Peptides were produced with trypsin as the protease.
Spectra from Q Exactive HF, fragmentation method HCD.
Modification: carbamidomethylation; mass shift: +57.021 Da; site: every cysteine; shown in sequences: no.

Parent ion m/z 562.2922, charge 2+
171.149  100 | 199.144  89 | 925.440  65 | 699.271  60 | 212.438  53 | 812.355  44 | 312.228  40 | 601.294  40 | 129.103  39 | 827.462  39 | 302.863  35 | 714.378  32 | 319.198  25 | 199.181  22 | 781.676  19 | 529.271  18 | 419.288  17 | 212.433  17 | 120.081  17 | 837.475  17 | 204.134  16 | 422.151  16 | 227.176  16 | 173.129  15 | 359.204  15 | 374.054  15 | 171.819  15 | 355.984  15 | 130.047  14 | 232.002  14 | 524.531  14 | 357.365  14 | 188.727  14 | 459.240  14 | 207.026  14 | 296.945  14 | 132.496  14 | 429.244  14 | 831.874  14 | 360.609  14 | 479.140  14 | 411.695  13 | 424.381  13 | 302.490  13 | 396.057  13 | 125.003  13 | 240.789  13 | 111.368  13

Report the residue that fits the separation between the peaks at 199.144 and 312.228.
They sit 113.084 apart, and that matches leucine or isoleucine (L/I) (residue mass 113.084).

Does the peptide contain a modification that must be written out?
Yes, report phosphorylation on S7.

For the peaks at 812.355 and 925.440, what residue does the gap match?
They sit 113.085 apart, and that matches leucine or isoleucine (L/I) (residue mass 113.084).

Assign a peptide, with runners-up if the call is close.
- VVLIGDS(ph)GVGK (99%)

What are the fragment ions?
y1-H2O = 129.10; a2 = 171.15; b2 = 199.14; internal-LI-CO = 199.18; y2 = 204.13; internal-LI = 227.18; b3 = 312.23; y5-H3PO4 = 429.24; y7-H3PO4 = 601.29; y7 = 699.27; y8-H3PO4 = 714.38; y8 = 812.36; y9-H3PO4 = 827.46; y9 = 925.44

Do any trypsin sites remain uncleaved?
Count: 0.

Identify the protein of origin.
Ras-related protein Rab-11B (RAB11B, Q15907), residues 14 to 24; the same sequence is also encoded elsewhere (other genes: 1).

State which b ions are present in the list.
b2 and b3.